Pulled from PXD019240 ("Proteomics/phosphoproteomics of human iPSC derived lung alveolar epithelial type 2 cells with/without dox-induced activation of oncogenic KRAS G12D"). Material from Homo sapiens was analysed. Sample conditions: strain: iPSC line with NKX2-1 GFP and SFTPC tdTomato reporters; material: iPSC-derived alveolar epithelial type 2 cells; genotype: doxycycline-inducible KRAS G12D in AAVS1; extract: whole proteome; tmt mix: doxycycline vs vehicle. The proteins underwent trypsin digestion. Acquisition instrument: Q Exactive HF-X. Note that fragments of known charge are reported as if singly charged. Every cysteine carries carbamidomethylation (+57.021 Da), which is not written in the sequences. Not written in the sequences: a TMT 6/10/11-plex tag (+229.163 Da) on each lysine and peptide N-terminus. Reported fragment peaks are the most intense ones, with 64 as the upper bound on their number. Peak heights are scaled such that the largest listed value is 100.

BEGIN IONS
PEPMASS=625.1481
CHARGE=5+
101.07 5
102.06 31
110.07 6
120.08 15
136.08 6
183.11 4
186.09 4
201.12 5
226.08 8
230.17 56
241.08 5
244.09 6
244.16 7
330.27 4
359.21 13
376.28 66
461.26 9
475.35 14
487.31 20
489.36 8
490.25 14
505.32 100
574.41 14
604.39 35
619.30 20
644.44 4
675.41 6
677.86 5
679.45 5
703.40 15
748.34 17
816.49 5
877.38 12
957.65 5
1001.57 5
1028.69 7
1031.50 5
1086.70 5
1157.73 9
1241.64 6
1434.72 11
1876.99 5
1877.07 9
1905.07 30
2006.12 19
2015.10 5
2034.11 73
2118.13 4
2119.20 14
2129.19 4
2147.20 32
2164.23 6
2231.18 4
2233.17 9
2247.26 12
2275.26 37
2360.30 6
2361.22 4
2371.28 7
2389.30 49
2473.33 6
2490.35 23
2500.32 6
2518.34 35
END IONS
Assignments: y1 (376.28); y2 (505.32); y3 (604.39); b1 (359.21); b2 (490.25); b3 (619.30); b4 (748.34); b5 (877.38); b8 (1434.72); b10 (1905.07); b11 (2034.11); b12 (2147.20); b13 (2275.26); b14 (2389.30); b15 (2518.34); y2-18 (487.31); y2-18^2 (244.16); b12-18 (2129.19); b14-18 (2371.28); b15-18 (2500.32); a10 (1877.07); a11 (2006.12); a12 (2119.20); a13 (2247.26); a15 (2490.35); int(NE-18) (226.08); int(NE) (244.09); int(EKLK) (957.65); Imm-Q (101.07); Imm-E (102.06); whole tag (230.17)
Top candidate: EMEEEAEKLKELQNEVEK, probability 0.99
Formula: C124[13C]16H233N27[15N]4O45S
Mass error: +0.2 ppm
Measured neutral mass: 3120.704 Da
Stretches of unproven order: A6-K8, L9-K10